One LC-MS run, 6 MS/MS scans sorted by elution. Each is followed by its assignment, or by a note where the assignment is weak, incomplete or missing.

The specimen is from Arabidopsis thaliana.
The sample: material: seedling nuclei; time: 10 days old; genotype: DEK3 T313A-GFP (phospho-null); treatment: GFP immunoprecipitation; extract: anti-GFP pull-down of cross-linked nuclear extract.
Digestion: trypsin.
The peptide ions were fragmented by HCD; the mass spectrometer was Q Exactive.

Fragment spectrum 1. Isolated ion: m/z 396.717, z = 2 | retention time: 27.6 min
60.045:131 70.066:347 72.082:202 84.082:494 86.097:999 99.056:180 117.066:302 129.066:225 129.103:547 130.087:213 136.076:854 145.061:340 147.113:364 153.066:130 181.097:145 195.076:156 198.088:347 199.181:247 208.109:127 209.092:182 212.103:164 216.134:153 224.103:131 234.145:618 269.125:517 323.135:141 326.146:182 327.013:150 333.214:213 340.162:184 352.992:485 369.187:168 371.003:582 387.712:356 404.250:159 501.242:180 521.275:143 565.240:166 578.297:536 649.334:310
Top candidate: QPYAVSK
How sure: highly likely
Fragment annotation: 147.113 y1; 234.145 y2; 333.214 y3; 404.250 y4; 129.103 y1-H2O; 130.087 y1-NH3; 216.134 y2-H2O; 208.109 b2-H2O; 209.092 b2-NH3; 387.712 prec-H2O(2+); 60.045 imm S; 70.066 imm P; 72.082 imm V; 84.082 imm K-NH3; 136.076 imm Y

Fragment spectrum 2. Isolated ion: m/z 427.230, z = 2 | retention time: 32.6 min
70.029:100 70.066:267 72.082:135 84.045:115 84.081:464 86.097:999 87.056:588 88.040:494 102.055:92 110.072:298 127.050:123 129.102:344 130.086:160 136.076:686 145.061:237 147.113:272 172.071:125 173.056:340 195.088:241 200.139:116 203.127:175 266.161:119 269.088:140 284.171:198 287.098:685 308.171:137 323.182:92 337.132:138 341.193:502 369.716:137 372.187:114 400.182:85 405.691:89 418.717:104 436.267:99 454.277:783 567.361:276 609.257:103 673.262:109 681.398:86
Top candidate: not identified

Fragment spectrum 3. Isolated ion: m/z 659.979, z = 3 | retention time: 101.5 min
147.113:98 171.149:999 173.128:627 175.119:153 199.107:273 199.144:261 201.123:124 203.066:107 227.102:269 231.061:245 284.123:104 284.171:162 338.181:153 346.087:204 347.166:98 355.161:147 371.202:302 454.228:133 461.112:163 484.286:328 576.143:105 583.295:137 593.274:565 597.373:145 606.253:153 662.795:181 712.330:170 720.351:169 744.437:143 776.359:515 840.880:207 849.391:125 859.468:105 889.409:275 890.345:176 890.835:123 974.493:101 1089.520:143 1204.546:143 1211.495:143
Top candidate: SIPEGAVIC[+45.9877]NVEHHVGDR
How sure: highly likely
Fragment annotation: 175.119 y1; 347.166 y3; 583.295 y5; 720.351 y6; 849.391 y7; 1211.495 y10; 606.253 y10(2+); 662.795 y11(2+); 712.330 y12(2+); 776.359 y14(2+); 840.880 y15(2+); 889.409 y16(2+); 593.274 y16(3+); 201.123 b2; 173.128 a2; 284.123 int PEG; 355.161 int PEGA; 454.228 int PEGAV

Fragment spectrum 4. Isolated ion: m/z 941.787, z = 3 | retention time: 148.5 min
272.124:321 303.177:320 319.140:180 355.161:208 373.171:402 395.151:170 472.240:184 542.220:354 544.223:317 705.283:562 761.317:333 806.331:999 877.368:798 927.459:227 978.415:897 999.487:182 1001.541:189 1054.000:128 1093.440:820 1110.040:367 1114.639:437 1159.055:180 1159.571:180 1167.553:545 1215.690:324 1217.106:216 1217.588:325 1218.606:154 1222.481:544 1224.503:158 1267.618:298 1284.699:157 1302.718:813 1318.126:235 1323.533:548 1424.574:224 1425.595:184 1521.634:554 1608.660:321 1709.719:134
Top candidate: no peptide assigned

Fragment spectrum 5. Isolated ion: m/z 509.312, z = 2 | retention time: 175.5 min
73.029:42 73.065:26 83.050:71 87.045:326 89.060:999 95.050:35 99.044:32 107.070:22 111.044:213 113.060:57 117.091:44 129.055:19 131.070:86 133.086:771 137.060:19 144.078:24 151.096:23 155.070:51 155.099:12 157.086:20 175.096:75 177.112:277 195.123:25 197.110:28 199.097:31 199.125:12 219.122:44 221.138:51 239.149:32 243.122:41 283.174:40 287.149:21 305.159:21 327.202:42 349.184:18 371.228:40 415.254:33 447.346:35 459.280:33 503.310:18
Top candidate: none found

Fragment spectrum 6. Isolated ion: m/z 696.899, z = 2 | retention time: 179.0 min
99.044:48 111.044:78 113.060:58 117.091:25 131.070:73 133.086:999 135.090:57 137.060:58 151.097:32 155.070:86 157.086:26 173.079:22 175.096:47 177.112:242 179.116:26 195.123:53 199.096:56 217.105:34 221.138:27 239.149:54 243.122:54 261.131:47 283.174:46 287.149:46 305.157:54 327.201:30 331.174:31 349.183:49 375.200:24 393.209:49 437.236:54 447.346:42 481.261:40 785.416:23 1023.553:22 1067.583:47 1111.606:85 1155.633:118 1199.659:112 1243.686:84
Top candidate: unassigned